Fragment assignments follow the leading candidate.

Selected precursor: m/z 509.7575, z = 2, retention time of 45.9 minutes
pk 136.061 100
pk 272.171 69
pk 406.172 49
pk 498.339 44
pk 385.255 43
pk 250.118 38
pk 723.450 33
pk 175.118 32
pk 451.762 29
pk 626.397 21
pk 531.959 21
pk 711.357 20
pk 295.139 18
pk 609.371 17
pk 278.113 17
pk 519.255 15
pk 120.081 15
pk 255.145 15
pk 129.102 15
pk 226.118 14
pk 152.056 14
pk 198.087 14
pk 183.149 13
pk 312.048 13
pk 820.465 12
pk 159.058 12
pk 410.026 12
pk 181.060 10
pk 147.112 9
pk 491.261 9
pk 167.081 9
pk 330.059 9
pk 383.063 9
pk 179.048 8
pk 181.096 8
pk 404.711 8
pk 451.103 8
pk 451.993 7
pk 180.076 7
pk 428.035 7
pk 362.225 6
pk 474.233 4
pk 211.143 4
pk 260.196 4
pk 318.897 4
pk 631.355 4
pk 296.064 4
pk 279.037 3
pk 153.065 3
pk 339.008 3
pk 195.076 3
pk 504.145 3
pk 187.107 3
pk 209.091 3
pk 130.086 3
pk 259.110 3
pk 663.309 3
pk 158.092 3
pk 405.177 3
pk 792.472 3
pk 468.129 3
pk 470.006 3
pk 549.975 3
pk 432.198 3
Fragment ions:
158.092: y1-NH3
175.118: y1
198.087: b2-H3PO4
255.145: y2-NH3
272.171: y2
279.037: b2-NH3
295.139: b3-H3PO4
296.064: b2
362.225: y6(2+)
385.255: y3
498.339: y4
504.145: b4-NH3
609.371: y5-NH3
626.397: y5
723.450: y6
792.472: y7-H3PO4
Candidates, best first: {"QS[Phospho]PQLLPR": "confident, 99%"}
Calculated monoisotopic mass: 1017.5008 Da; Precursor mass error: -0.4 ppm; Bonds covered: 6 of 7; Protein's organism: Mus musculus; Neutral mass: 1017.500 Da; Stretches of unproven order: Q1-S2

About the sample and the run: The origin of the sample is Mus musculus. Sample conditions: extract: phosphopeptides (titanium dioxide enrichment). The proteins had been digested by trypsin. The peptides were measured on Q Exactive.